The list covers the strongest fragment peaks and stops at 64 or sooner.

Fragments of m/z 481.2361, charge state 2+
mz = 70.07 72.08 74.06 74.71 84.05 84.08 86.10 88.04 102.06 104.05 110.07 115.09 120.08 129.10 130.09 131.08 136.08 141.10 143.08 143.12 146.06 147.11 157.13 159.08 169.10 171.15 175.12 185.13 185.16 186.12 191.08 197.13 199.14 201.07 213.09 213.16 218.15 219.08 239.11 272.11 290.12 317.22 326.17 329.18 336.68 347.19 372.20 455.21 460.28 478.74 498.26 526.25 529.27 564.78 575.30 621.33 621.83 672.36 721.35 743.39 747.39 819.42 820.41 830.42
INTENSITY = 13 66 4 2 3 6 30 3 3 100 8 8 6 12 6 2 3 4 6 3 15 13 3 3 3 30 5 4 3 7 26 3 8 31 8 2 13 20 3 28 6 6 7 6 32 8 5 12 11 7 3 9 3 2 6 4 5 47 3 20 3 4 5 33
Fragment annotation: y1 at 147.11, y2 at 218.15, y3 at 347.19, y4 at 460.28, y5 at 575.30, y6 at 672.36, y6(2+) at 336.68, y7 at 743.39, y7(2+) at 372.20, y8 at 830.42, b2 at 219.08, b3 at 290.12, y1-H2O at 129.10, y1-NH3 at 130.09, y3-H2O at 329.18, b2-H2O at 201.07, b3-H2O at 272.11, a2 at 191.08, int. SA-CO at 131.08, int. AP-CO at 141.10, int. SA at 159.08, int. AP at 169.10, int. PD at 213.09, int. PDI at 326.17, int. PDIE at 455.21, int. PDIEA at 526.25, Imm-P at 70.07, Imm-E-H2O at 84.05, Imm-K-NH3 at 84.08, Imm-L/I at 86.10, Imm-D at 88.04, Imm-E at 102.06, Imm-M at 104.05
Possible identities:
1. MSAPDIEAK (very strong)
Molecular formula: C40H68N10O15S
Precursor mass error: -1.0 ppm
Explained intensity: 70%
Bonds covered: 8 of 8
Protein match: 1-deoxy-D-xylulose-5-phosphate synthase (dxs, A1AZ20)
Protein positions: 619-627

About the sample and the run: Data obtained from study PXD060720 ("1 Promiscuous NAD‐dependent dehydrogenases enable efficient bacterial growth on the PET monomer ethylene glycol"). Material from Paracoccus denitrificans SD1 was analysed. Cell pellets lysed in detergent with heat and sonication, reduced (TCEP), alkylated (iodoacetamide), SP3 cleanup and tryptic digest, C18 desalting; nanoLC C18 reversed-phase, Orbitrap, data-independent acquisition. Proteins were cut into peptides with trypsin. Data were collected with HCD fragmentation on Orbitrap Exploris 480.